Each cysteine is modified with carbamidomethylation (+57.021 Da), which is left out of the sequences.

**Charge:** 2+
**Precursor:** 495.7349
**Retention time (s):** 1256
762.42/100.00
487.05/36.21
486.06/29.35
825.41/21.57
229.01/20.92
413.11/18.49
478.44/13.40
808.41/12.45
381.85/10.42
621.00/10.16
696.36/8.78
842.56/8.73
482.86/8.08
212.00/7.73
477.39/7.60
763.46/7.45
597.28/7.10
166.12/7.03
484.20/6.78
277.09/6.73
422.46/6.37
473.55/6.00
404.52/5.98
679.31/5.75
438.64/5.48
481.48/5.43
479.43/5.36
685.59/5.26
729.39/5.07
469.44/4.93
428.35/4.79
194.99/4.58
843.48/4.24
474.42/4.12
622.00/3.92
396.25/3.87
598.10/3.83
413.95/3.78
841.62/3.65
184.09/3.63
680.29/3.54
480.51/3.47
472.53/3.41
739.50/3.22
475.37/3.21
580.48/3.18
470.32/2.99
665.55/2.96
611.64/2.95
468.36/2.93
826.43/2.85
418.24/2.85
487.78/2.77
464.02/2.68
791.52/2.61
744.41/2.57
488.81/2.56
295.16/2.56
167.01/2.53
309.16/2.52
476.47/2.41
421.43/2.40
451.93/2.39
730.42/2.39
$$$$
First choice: NNPDRVEF, probability 99%
Elemental formula: C42H63N13O15 | Error: -1.4 ppm | Matched intensity: 55% | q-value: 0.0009 | Precursor neutral mass: 989.455 Da | Specificity: one end was not made by the enzyme | Stretches of unproven order: P3-R5
Interpreted peaks:
ion	m/z
y1+	166.12
y2+	295.16
y6+	762.42
y6++	381.85
b2+	229.01
b5+	597.28
b6+	696.36
b7+	825.41
y2-H2O+	277.09
y6-H2O+	744.41
b2-NH3+	212.00
b3-NH3+	309.16
b6-NH3+	679.31
b7-NH3+	808.41
a4+ or b7++	413.11
precursor-H2O++	487.05
y6+ isotope	763.46
b7+ isotope	826.43

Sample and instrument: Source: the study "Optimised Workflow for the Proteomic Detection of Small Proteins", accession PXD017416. Sample: Bacillus subtilis subsp. subtilis str. 168. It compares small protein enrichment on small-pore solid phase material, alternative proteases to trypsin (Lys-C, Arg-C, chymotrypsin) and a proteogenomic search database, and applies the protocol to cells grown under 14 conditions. Recorded for this sample: strain: 168 trp+; material: cells (intracellular proteins); extract: Lys-C digest; method: LTQ Orbitrap Elite, CID. The proteins were cleaved with trypsin. The method of fragmentation was CID. Fragment m/z values are accurate only to about 0.5.